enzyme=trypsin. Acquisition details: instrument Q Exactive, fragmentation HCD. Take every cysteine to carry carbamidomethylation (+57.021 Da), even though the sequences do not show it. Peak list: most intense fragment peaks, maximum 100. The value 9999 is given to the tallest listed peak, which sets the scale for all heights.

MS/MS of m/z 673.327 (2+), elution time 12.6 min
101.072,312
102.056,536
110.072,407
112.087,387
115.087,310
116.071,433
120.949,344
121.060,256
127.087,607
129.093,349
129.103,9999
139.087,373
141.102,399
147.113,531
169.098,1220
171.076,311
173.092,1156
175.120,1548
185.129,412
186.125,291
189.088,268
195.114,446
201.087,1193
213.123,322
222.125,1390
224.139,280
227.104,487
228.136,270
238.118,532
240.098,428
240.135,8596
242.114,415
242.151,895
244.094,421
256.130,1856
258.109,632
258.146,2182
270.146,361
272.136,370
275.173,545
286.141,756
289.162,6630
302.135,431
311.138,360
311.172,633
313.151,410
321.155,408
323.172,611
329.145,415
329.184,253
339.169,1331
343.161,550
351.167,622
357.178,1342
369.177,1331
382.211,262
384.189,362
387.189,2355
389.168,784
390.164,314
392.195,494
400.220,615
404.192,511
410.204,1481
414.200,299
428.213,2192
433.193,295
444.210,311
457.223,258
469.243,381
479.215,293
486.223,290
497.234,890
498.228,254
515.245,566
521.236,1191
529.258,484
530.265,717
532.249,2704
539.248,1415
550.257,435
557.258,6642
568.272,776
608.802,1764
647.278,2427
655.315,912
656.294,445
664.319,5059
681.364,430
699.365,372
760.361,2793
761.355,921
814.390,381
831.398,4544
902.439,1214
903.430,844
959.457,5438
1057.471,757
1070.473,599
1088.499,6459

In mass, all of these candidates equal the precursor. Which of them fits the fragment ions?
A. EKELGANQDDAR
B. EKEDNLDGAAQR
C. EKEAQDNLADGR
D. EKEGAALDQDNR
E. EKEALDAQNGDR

D - EKEGAALDQDNR.

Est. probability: 99%
Annotation:
101.072,immonium Q
102.056,a1
112.087,immonium R-NH3
175.120,y1
185.129,int AL
240.098,int EGA-H2O
240.135,b2-H2O
244.094,int DQ
258.109,int EGA
258.146,b2
272.136,y2-NH3
289.162,y2
329.145,int EGAA
357.178,int LDQ
369.177,b3-H2O
387.189,b3
404.192,y3
428.213,int ALDQ
444.210,b4
497.234,b5-H2O
515.245,b5
532.249,y4
568.272,b6-H2O
608.802,y11²⁺
647.278,y5
664.319,parent-H2O²⁺
681.364,b7-H2O
699.365,b7
760.361,y6
814.390,b8
831.398,y7
902.439,y8
959.457,y9
1088.499,y10